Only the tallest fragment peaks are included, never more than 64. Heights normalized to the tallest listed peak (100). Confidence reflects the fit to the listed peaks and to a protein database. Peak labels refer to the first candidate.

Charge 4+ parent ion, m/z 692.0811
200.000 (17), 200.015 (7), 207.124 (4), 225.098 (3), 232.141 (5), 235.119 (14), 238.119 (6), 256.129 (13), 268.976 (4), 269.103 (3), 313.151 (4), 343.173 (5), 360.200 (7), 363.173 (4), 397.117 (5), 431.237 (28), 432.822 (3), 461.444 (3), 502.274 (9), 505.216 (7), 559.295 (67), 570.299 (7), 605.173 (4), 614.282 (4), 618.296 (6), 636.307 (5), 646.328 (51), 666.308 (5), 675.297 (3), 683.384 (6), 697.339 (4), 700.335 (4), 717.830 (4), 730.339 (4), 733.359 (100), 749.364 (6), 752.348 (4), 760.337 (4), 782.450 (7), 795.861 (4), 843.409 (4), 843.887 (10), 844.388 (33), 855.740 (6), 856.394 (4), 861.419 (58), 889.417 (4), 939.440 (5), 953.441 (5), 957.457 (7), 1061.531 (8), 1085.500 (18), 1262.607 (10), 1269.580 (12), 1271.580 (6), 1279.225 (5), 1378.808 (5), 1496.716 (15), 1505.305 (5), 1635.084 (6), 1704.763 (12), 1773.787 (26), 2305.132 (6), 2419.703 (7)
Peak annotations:
207.124 → int(PH-CO)
225.098 → int(SH)
232.141 → y2
235.119 → int(PH)
238.119 → b3-H2O
256.129 → b3
313.151 → b4
343.173 → y3-NH3
360.200 → y3
431.237 → y4
502.274 → y5
559.295 → y6
636.307 → int(PHNSSI)
646.328 → y7
666.308 → b7-H2O
700.335 → y14++
733.359 → y8
752.348 → b14++
843.409 → y9-H2O
843.887 → b16-H2O++
844.388 → y9-NH3
861.419 → y9
1061.531 → y11
1262.607 → y13
1269.580 → b12
1496.716 → y15
1704.763 → b16
1773.787 → b17-H2O
Possible peptides:
- SPAGFSHQQTVEPHNSSIQSSGAAQGR [0.99]
PTMs: none
Formula: C114H177N39O42
Precursor error: +1.4 ppm
Cleavages seen: 14 of 26
From protein: DNA polymerase III subunit gamma/tau (dnaX, A0A0B7GUA2)
Residues: 393-419

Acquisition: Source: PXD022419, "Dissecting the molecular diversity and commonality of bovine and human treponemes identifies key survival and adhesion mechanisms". Recorded for this sample: organism: Treponema phagedenis; material: cell pellet. Digested with trypsin. Note that the instrument was Q Exactive.